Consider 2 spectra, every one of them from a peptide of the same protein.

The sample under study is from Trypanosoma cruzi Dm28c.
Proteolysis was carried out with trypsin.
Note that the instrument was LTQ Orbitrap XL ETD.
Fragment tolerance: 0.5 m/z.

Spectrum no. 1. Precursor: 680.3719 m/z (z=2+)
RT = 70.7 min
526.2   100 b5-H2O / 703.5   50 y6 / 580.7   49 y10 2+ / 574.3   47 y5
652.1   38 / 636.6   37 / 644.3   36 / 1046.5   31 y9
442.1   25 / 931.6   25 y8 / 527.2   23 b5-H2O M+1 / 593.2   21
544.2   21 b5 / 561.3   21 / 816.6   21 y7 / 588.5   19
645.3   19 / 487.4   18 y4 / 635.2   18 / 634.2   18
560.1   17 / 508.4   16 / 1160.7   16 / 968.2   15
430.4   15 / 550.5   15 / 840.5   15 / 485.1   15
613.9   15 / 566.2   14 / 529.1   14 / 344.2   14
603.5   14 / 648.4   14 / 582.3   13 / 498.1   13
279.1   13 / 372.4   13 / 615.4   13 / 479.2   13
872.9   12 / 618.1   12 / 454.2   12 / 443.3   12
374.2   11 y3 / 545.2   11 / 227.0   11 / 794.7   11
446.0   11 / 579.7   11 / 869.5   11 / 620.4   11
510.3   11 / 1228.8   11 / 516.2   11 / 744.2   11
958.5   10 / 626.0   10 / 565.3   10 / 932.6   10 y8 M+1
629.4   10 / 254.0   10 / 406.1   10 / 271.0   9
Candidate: LSLDDIESIINK (very high, 99%)

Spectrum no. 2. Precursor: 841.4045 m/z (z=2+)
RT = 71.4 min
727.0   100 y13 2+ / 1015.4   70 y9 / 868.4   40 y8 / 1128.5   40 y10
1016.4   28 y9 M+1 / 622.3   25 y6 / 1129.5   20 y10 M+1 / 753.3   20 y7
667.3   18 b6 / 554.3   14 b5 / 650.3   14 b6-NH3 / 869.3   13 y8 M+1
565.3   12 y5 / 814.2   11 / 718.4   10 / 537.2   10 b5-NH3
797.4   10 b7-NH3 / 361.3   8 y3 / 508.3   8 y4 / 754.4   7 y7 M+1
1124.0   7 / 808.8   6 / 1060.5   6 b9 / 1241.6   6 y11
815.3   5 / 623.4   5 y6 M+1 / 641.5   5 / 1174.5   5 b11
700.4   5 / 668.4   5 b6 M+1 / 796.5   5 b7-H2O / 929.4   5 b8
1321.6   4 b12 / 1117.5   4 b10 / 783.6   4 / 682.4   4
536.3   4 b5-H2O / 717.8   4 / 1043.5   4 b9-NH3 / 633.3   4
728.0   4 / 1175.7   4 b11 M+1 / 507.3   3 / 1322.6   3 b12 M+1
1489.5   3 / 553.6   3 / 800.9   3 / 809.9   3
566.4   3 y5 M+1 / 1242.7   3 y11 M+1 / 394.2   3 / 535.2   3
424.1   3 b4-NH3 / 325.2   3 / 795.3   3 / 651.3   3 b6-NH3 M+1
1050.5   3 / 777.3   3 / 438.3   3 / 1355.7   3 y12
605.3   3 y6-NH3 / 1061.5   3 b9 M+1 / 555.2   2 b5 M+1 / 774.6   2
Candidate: DNPNLLFDMGGFSVR (very high, 99%)

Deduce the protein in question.
U5 snRNA-associated splicing factor (TCDM_00096, V5C2R5).